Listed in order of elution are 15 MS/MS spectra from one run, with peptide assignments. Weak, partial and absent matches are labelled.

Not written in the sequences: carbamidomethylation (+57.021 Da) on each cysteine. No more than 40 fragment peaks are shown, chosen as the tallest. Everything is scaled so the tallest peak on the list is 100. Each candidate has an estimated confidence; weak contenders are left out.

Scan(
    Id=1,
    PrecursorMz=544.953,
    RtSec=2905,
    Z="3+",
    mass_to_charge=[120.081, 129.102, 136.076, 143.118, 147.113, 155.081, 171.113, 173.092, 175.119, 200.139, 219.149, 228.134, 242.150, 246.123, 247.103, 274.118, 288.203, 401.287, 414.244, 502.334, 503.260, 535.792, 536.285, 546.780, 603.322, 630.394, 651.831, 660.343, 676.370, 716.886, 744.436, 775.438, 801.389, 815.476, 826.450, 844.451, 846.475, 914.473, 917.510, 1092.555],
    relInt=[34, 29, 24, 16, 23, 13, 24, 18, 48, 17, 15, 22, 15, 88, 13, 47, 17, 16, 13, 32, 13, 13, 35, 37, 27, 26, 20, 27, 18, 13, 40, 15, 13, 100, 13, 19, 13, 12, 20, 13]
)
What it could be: {"EALNLSASSKADGIEK": "90%"}
Bond coverage: 6 of 15
What each peak is:
* 147.113 = y1
* 503.260 = y10^2
* 1092.555 = y11
* 546.780 = y11^2
* 603.322 = y12^2
* 660.343 = y13^2
* 716.886 = y14^2
* 129.102 = y1-H2O
* 651.831 = y13-NH3^2
* 173.092 = a2

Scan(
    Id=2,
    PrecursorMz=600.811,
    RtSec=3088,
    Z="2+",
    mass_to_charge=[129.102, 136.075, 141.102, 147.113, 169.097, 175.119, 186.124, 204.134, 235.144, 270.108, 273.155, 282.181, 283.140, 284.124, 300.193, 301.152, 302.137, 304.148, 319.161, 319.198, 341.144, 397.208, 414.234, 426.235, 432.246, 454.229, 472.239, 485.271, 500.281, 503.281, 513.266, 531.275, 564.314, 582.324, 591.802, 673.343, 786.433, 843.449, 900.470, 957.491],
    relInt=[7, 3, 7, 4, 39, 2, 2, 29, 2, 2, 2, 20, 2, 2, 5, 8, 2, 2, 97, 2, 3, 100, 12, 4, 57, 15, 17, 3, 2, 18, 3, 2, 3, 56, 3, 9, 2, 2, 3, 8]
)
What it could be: {"SGVGGGIAAVCPR": "90%"}
Bond coverage: 7 of 12
What each peak is:
* 175.119 = y1
* 531.275 = y4
* 673.343 = y6
* 786.433 = y7
* 843.449 = y8
* 900.470 = y9
* 957.491 = y10
* 301.152 = b4
* 283.140 = b4-H2O
* 273.155 = a4
* 591.802 = precursor-H2O^2

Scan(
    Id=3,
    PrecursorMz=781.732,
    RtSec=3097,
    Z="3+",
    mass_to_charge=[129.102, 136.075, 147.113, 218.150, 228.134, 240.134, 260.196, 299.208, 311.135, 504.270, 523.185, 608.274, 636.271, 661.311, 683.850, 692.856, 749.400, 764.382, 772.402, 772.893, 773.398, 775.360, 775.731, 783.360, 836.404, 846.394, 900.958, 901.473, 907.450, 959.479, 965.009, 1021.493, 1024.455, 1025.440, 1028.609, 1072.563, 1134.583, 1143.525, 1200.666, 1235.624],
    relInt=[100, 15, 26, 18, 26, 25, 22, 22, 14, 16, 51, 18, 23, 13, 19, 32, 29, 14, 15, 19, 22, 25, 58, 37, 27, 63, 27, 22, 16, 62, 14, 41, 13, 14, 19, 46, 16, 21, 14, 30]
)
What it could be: {"EGVEKGNTEAQKLIANAQDEAK": "90%"}
Bond coverage: 10 of 21
What each peak is:
* 147.113 = y1
* 218.150 = y2
* 661.311 = y6
* 775.360 = y7
* 846.394 = y8
* 959.479 = y9
* 1072.563 = y10
* 1200.666 = y11
* 900.958 = y17^2
* 965.009 = y18^2
* 1143.525 = b11
* 692.856 = b13^2
* 749.400 = b14^2
* 129.102 = y1-H2O
* 683.850 = b13-H2O^2
* 775.731 = precursor-H2O^3
Likely co-fragmented peptide: VAGVTINASSSGVGGASK [z=2] - b3 228.134, y11 907.450, y12 1021.493, y14 1235.624

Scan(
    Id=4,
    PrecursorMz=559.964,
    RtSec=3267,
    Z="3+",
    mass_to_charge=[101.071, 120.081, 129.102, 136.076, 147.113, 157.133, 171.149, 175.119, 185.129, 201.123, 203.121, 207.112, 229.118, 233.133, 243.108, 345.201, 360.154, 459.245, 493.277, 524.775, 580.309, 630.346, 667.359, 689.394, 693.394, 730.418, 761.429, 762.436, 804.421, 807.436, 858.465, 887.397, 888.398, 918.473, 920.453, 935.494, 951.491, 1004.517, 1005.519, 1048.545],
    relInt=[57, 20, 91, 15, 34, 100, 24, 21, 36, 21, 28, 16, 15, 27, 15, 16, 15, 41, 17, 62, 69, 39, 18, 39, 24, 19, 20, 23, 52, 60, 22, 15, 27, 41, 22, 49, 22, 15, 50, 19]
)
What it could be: {"DTKLTAPFDGSIEKR": "90%"}
Bond coverage: 6 of 14
What each peak is:
* 175.119 = y1
* 689.394 = y6
* 345.201 = y6^2
* 804.421 = y7
* 951.491 = y8
* 1048.545 = y9
* 524.775 = y9^2
* 667.359 = y12^2
* 630.346 = b6
* 360.154 = internal-PFD
* 120.081 = imm(F)

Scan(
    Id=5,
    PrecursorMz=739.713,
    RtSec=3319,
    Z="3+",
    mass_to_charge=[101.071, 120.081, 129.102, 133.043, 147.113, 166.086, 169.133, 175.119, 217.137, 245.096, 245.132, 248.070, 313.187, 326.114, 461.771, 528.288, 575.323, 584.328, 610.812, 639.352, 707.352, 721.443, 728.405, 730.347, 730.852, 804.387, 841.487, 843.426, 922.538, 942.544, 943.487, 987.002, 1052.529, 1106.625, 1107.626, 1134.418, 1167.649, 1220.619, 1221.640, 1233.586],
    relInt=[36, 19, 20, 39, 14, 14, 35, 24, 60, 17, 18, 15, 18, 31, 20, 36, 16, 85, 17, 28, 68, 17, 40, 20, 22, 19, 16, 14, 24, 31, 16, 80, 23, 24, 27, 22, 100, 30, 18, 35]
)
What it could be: {"IMSSLEAKHPGESEYLQAVK": "90%"}
Bond coverage: 6 of 19
What each peak is:
* 147.113 = y1
* 1220.619 = y11
* 610.812 = y11^2
* 843.426 = y15^2
* 943.487 = y17^2
* 987.002 = y18^2
* 1052.529 = y19^2
* 245.132 = b2
* 129.102 = y1-H2O
* 217.137 = a2
* 101.071 = imm(Q)
Likely co-fragmented peptide: LAQPQTITVPAGQR [z=2] - y1 175.119, b3 313.187, y5 528.288, y7 728.405, y8 841.487, y9 942.544, y11 1167.649

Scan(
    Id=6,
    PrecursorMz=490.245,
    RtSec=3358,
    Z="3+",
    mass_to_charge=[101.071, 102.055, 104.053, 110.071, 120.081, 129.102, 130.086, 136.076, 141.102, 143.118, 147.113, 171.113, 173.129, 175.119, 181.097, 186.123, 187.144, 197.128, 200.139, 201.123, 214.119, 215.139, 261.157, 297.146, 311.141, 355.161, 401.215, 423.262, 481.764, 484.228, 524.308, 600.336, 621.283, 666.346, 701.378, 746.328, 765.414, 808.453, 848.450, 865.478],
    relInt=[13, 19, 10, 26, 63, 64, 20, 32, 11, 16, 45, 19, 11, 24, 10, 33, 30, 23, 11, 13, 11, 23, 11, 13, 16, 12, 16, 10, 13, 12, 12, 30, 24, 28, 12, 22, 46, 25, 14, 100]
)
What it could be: {"NVIWDLHQSDNK": "90%"}
Bond coverage: 3 of 11
What each peak is:
* 147.113 = y1
* 261.157 = y2
* 214.119 = b2
* 129.102 = y1-H2O
* 130.086 = y1-NH3
* 186.123 = a2
* 101.071 = imm(Q)
* 110.071 = imm(H)
Likely co-fragmented peptide: IGGNLTYLK [z=2] - b2 171.113, y3 423.262, y4 524.308, y7 808.453, y8 865.478

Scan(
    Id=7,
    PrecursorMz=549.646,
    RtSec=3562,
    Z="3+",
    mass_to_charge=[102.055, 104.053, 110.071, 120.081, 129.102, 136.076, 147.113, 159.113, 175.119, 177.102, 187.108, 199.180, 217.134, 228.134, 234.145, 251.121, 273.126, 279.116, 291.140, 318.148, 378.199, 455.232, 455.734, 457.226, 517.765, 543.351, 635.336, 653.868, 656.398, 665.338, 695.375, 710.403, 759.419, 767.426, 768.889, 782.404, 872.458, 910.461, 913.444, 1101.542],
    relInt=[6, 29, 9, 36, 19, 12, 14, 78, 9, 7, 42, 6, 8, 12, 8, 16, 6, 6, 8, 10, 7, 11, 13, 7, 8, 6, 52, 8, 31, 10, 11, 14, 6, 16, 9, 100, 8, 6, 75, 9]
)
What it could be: {"LNIIRDYEVVEKR": "90%"}
Bond coverage: 4 of 12
What each peak is:
* 175.119 = y1
* 653.868 = y10^2
* 710.403 = y11^2
* 767.426 = y12^2
* 228.134 = b2
* 102.055 = imm(E)
* 136.076 = imm(Y)
Likely co-fragmented peptide: SVMFGSLSGSK [z=2] - y1 147.113, b2 187.108, y2 234.145, b3 318.148, y4 378.199, y7 635.336, y8 782.404, y9 913.444

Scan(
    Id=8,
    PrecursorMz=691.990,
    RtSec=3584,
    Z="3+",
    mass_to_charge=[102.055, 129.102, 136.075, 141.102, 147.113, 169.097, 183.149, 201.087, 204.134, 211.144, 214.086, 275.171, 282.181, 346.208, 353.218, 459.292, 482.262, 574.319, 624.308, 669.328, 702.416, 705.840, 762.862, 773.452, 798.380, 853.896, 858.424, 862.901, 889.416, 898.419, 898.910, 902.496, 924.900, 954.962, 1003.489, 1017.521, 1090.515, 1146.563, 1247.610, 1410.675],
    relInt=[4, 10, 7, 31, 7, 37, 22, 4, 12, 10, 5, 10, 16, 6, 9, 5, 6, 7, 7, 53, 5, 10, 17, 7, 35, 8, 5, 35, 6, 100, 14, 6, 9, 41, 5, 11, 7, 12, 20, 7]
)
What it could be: {"DGGEGQCLTFYTNKDLQK": "30%", "DGGEGQCITFYTNKDLQK": "30%", "another sequence or form": "40%"}
The sequence fits with Ile and with Leu.
What each peak is under the best match:
* 147.113 = y1
* 275.171 = y2
* 858.424 = y14^2
* 129.102 = y1-H2O
* 102.055 = imm(E)
* 136.075 = imm(Y)

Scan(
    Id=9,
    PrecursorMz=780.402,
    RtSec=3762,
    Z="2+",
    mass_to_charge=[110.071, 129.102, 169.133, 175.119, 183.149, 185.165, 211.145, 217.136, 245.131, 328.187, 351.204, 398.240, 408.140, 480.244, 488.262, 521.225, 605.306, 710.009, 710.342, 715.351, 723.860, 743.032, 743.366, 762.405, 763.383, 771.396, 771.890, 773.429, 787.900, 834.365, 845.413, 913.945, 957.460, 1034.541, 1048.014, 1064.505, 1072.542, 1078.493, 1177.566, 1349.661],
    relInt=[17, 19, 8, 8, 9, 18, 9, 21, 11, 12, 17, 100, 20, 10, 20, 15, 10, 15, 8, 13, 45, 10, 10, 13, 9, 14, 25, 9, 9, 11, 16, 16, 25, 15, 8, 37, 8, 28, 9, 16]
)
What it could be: {"LPSNNGGFTAIHFGK": "90%"}
Bond coverage: 6 of 14
What each peak is:
* 351.204 = y3
* 488.262 = y4
* 773.429 = y7
* 1034.541 = y10
* 1349.661 = y13
* 723.860 = y14^2
* 211.145 = b2
* 1072.542 = b11
* 605.306 = b12^2
* 129.102 = y1-H2O
* 715.351 = y14-NH3^2
* 183.149 = a2
* 771.396 = precursor-H2O^2
* 771.890 = precursor-NH3^2
* 110.071 = imm(H)

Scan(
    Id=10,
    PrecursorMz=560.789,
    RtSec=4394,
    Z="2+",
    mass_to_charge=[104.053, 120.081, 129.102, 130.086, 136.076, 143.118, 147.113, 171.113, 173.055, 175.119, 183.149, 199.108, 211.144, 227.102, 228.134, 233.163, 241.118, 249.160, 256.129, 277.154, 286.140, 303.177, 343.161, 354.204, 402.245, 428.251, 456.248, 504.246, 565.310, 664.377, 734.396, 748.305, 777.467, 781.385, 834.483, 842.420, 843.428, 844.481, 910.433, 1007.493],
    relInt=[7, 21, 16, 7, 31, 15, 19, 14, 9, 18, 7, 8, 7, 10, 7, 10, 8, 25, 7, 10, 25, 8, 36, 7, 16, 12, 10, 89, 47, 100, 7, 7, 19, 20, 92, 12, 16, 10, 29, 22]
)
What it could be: {"LPEEFNMLK": "99%"}
Bond coverage: 4 of 8
What each peak is:
* 147.113 = y1
* 781.385 = y6
* 910.433 = y7
* 1007.493 = y8
* 504.246 = y8^2
* 211.144 = b2
* 129.102 = y1-H2O
* 130.086 = y1-NH3
* 183.149 = a2
* 104.053 = imm(M)
* 120.081 = imm(F)

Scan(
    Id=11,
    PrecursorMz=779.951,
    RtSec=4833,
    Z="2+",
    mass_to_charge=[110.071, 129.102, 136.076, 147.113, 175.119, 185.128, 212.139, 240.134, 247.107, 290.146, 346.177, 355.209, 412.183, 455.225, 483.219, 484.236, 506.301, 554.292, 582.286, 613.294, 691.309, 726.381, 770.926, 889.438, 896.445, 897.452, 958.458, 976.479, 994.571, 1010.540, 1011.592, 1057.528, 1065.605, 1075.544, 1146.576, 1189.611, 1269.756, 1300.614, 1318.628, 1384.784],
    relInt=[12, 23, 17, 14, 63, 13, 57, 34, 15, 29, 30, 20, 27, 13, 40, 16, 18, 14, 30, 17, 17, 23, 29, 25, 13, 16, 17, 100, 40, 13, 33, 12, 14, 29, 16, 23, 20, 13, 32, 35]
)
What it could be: {"YTVLAPILLREDR": "90%"}
Bond coverage: 3 of 12
What each peak is:
* 175.119 = y1
* 290.146 = y2
* 1011.592 = y8
* 506.301 = y8^2
* 1269.756 = b11
* 1384.784 = b12
* 994.571 = y8-NH3
* 1065.605 = y9-NH3
* 247.107 = b2-H2O
* 346.177 = b3-H2O
* 136.076 = imm(Y)

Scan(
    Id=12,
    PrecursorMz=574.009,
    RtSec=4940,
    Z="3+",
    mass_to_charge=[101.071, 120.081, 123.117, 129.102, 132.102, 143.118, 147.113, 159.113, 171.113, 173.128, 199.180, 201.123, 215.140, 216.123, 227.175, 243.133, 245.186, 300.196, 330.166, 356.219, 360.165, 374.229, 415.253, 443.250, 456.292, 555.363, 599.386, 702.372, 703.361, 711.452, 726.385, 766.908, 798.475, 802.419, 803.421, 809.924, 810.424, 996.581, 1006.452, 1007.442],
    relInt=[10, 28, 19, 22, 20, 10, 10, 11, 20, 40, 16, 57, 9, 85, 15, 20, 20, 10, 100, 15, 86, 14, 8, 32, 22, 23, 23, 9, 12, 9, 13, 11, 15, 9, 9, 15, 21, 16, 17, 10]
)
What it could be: {"ILAGLQQPTSGVVAIPR": "90%"}
Bond coverage: 6 of 16
What each peak is:
* 456.292 = y4
* 555.363 = y5
* 711.452 = y7
* 798.475 = y8
* 996.581 = y10
* 227.175 = b2
* 199.180 = a2
* 101.071 = imm(Q)

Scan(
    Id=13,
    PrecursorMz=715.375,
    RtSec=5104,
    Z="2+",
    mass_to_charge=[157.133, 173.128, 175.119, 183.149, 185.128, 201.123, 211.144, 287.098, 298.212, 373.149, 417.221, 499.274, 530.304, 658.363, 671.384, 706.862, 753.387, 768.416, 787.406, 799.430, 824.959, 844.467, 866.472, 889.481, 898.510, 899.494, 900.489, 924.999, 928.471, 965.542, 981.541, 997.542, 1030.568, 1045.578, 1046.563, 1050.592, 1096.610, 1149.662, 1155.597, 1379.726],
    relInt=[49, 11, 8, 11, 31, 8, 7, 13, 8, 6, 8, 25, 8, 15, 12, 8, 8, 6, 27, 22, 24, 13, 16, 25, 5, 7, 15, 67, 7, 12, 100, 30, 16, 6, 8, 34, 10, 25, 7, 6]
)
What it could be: {"GNDISVGWNNLIK": "90%"}
Bond coverage: 3 of 12
What each peak is:
* 844.467 = y7
* 1030.568 = y9
* 287.098 = b3
* 706.862 = precursor-NH3^2
Likely co-fragmented peptide: AILAEIRPADVPLEQLNQR [z=3] - y1 175.119, b2 185.128, b3 298.212, y3 417.221, y4 530.304, y5 658.363, y6 787.406, y7 900.489, y8 997.542, b10 1050.592, y9 1096.610, b11 1149.662, y12 1379.726

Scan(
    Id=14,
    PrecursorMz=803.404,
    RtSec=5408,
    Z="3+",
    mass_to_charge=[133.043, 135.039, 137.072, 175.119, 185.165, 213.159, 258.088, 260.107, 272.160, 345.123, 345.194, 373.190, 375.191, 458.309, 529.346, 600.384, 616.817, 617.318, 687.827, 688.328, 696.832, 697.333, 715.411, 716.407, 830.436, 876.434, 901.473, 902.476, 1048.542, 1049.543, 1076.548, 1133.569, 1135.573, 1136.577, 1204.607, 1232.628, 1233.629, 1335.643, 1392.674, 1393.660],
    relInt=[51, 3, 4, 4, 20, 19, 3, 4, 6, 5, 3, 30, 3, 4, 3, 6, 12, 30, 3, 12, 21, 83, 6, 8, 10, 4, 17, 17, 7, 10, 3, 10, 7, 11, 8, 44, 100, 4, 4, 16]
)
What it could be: {"VAGMMGVPTLIQEQNSYAGVTNK": "50%", "YSFKYDIKEGTSGTDM(+15.99)IPAIR": "5%", "another sequence or form": "45%"}
The fragments do not clearly separate these candidates.
What each peak is under the best match:
* 1204.607 = precursor^2
Likely co-fragmented peptide: IVCPSFADDAAGLLR [z=2] - y1 175.119, b2 213.159, b3 373.190, y4 458.309, y5 529.346, y6 600.384, y7 715.411, y8 830.436, y9 901.473, y10 1048.542, y11 1135.573, y12 1232.628

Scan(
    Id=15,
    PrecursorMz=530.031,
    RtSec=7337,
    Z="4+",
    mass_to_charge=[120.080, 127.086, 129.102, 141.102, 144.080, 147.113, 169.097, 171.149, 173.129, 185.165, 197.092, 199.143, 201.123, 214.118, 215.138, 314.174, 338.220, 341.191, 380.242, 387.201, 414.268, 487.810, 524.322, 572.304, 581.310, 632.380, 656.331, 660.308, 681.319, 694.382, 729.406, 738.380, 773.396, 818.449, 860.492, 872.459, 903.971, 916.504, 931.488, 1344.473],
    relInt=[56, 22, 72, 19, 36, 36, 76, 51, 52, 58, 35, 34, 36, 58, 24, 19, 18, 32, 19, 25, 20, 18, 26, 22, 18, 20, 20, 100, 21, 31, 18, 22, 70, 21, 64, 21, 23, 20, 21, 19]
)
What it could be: {"VNPATISKDAFTVLGFDHGK": "90%"}
Bond coverage: 7 of 19
What each peak is:
* 147.113 = y1
* 341.191 = y3
* 660.308 = y6
* 773.396 = y7
* 387.201 = y7^2
* 872.459 = y8
* 903.971 = y17^2
* 214.118 = b2
* 729.406 = b14^2
* 129.102 = y1-H2O
* 197.092 = b2-NH3
* 120.080 = imm(F)

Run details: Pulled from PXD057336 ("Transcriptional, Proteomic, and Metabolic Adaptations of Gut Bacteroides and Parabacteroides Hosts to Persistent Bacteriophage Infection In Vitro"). The protease here was trypsin. Which instrument and fragmentation? Orbitrap Exploris 480 and HCD.